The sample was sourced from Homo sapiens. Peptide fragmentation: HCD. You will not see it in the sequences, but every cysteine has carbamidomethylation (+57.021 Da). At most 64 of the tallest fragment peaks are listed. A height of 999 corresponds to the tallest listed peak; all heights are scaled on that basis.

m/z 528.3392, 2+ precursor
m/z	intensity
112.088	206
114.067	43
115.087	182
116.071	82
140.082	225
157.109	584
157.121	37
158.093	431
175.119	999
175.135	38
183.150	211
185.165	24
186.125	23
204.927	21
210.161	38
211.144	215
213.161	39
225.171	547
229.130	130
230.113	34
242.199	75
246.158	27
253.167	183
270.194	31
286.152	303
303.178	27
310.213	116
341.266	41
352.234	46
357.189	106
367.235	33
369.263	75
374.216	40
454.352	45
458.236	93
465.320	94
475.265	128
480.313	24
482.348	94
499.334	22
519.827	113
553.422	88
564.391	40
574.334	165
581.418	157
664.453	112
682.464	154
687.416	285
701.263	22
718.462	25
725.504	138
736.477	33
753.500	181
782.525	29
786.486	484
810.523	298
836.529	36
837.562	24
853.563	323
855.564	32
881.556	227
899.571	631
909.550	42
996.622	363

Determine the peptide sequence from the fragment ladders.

The 2+ precursor ion, m/z 528.3392, has neutral mass 1054.664 Da.

Here is the y series, read from the C-terminus and starting from water plus a proton (19.018):
y1 175.119: +156.101 = R
y2 246.158: +71.039 = A
y3 303.178: +57.020 = G
y4 374.216: +71.038 = A
y5 475.265: +101.049 = T
y6 574.334: +99.069 = V
y7 687.416: +113.082 = L/I
y8 786.486: +99.070 = V
y9 899.571: +113.085 = L/I
Taking the last y ion from MH+ leaves 156.10 = R

Take a proton (1.007) as the start and read the b series from the N-terminus:
b2 270.194: +269.187 = a gap that could be L/I + R
b3 369.263: +99.069 = V
b4 482.348: +113.085 = L/I
b5 581.418: +99.070 = V
b6 682.464: +101.046 = T
b7 753.500: +71.036 = A
b8 810.523: +57.023 = G
b9 881.556: +71.033 = A
From the last b ion to the whole peptide (MH+ - H2O): 156.10 = R

With a calculated mass of 1054.661 Da, RIVIVTAGAR is the matched peptide. These steps cannot tell L from I.

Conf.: very strong
Explained peaks:
112.088: imm R-17
157.109: y1-18
158.093: y1-17
175.119: y1
185.165: IV-28 internal
213.161: IV internal
229.130: y2-17
230.113: TAG internal
242.199: a2
246.158: y2
253.167: b2-17
270.194: b2
286.152: y3-17
303.178: y3
341.266: a3
352.234: b3-17
357.189: y4-17
369.263: b3
374.216: y4
454.352: a4
458.236: y5-17
465.320: b4-17
475.265: y5
482.348: b4
519.827: precursor-17^2
553.422: a5
564.391: b5-17
574.334: y6
581.418: b5
664.453: b6-18
682.464: b6
687.416: y7
725.504: a7
736.477: b7-17
753.500: b7
782.525: a8
786.486: y8
810.523: b8
853.563: a9
881.556: b9
899.571: y9